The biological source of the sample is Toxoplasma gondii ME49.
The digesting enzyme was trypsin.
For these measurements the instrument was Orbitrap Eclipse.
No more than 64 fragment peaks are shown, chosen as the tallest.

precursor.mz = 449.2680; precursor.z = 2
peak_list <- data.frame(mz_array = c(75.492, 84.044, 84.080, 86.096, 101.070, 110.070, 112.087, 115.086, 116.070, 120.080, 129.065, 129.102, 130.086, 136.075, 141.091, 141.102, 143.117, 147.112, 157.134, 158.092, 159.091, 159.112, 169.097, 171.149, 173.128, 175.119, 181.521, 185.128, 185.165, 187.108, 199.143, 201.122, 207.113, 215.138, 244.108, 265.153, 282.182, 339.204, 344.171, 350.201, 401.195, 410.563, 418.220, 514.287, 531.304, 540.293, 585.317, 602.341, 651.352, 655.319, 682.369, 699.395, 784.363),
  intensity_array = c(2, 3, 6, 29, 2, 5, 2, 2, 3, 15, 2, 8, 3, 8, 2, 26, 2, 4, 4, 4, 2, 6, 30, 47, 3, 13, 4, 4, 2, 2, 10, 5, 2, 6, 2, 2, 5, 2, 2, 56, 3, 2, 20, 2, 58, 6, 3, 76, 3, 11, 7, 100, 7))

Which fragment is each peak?
- 175.119: y1 +R
- 418.220: y3 +GW
- 531.304: y4 +L
- 602.341: y5 +A
- 699.395: y6 +P
- 350.201: y6^2+
- 199.143: b2 +VV
- 158.092: y1-NH3
- 344.171: y2-NH3
- 401.195: y3-NH3
- 585.317: y5-NH3
- 682.369: y6-NH3
- 171.149: a2
- 141.102: int(PA-CO)
- 157.134: int(AL-CO)
- 169.097: int(PA)
- 185.128: int(AL)
- 244.108: int(GW)
- 282.182: int(PAL)
- 339.204: int(PALG)
- 86.096: imm L/I
- 112.087: imm R-NH3
- 159.091: imm W

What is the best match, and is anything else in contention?
VVPALGWR - near certain

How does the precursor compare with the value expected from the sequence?
We calculate m/z 449.2689, so the error is -2.0 ppm.

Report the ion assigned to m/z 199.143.
m/z 199.143 = b2; the first 2 residues (VV), charge 1+.